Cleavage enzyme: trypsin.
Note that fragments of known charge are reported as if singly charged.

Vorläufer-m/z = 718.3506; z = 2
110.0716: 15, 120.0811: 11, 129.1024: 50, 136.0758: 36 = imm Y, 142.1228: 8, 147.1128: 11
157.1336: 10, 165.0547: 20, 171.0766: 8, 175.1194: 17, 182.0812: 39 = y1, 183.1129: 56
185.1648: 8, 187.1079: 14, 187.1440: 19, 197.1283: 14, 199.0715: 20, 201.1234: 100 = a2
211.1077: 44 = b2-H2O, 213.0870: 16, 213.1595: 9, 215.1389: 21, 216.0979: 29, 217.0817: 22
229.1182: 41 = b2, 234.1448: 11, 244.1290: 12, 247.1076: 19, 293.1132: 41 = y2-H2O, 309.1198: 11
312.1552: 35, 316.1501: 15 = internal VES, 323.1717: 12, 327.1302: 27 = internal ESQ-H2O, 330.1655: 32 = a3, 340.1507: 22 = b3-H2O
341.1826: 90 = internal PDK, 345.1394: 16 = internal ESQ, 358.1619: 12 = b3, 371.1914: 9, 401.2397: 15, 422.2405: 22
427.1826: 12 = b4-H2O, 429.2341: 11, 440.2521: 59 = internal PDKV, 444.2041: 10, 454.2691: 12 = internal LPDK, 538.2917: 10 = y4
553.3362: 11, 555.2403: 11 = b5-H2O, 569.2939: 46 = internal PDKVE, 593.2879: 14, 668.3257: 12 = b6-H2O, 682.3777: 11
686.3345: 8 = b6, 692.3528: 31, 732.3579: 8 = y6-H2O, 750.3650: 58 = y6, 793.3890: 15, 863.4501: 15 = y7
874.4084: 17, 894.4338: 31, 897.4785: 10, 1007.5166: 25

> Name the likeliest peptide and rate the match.
EVESQLPDKVEY
Confidence: very strong

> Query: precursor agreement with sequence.
theoretical_mz=718.3512; error=-0.8 ppm.

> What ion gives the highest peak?
For m/z 201.1234, the assignment is a2: the first 2 residues (EV), charge 1+, minus CO.